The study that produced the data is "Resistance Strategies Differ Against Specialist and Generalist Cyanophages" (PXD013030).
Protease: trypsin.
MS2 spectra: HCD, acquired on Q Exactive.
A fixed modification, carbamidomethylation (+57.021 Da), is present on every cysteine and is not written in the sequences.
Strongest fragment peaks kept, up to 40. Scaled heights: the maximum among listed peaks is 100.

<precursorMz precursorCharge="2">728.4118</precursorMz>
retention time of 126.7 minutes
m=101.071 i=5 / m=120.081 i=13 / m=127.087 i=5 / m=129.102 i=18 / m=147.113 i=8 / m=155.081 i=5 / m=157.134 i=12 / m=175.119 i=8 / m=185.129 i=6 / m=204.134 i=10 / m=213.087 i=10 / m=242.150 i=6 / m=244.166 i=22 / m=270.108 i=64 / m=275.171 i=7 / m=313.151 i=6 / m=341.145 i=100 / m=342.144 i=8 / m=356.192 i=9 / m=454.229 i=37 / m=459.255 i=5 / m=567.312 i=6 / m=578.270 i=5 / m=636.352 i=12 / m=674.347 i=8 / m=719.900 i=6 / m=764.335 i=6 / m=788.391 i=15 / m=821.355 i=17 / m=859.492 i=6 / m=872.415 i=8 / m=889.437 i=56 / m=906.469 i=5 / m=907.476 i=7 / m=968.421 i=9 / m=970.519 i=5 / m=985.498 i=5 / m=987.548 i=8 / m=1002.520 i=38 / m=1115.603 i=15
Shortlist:
1) ALNGIQLDKDLAGK (confidence 0.90)
PTMs: none
Molecular formula: C63H110N18O21
Calculated mass: 1454.8093 Da
Explained intensity: 19%
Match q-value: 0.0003
Measured neutral mass: 1454.809 Da
Stretches of unproven order: A1-L2, N3-G4, L7-L11
Matched peaks:
m=101.071 i=5 <imm. Q> / m=120.081 i=13 <?> / m=127.087 i=5 <?> / m=129.102 i=18 <y1-H2O> / m=147.113 i=8 <y1> / m=155.081 i=5 <?> / m=157.134 i=12 <a2> / m=175.119 i=8 <?> / m=185.129 i=6 <b2> / m=204.134 i=10 <y2> / m=213.087 i=10 <?> / m=242.150 i=6 <?> / m=244.166 i=22 <?> / m=270.108 i=64 <?> / m=275.171 i=7 <y3> / m=313.151 i=6 <?> / m=341.145 i=100 <?> / m=342.144 i=8 <?> / m=356.192 i=9 <b4> / m=454.229 i=37 <?> / m=459.255 i=5 <?> / m=567.312 i=6 <?> / m=578.270 i=5 <?> / m=636.352 i=12 <y12^2> / m=674.347 i=8 <?> / m=719.900 i=6 <precursor-NH3^2> / m=764.335 i=6 <?> / m=788.391 i=15 <?> / m=821.355 i=17 <?> / m=859.492 i=6 <y8> / m=872.415 i=8 <?> / m=889.437 i=56 <?> / m=906.469 i=5 <?> / m=907.476 i=7 <?> / m=968.421 i=9 <?> / m=970.519 i=5 <y9-NH3> / m=985.498 i=5 <?> / m=987.548 i=8 <y9> / m=1002.520 i=38 <?> / m=1115.603 i=15 <?>